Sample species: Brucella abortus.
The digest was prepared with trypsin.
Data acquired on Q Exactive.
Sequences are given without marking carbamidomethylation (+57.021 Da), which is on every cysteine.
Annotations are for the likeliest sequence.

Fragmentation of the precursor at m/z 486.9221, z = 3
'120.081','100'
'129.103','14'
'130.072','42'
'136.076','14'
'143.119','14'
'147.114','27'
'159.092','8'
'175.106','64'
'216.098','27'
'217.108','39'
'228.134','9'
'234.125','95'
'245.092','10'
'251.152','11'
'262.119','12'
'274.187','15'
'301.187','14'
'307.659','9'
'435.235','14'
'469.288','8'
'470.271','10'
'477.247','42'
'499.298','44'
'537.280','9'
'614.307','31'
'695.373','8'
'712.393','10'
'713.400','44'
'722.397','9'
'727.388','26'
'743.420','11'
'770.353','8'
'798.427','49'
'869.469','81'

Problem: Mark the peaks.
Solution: y1 +K = 147.11; y4 +SGW = 477.25; y5 +H = 614.31; y5^2 = 307.66; y6 +L = 727.39; y7 +A = 798.43; y8 +A = 869.47; y8^2 = 435.24; b2 +NF = 262.12; y1-H2O = 129.10; b2-NH3 = 245.09; a2 = 234.13; internal TGG = 216.10; internal GGI = 228.13; internal LH = 251.15; imm F = 120.08; imm W = 159.09

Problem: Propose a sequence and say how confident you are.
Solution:
* NFTGGIAALHSGWK: 99%

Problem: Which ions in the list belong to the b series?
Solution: b2.

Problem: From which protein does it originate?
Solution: Ubiquinone/menaquinone biosynthesis C-methyltransferase UbiE (ubiE, Q576Q0), residues 255 to 268.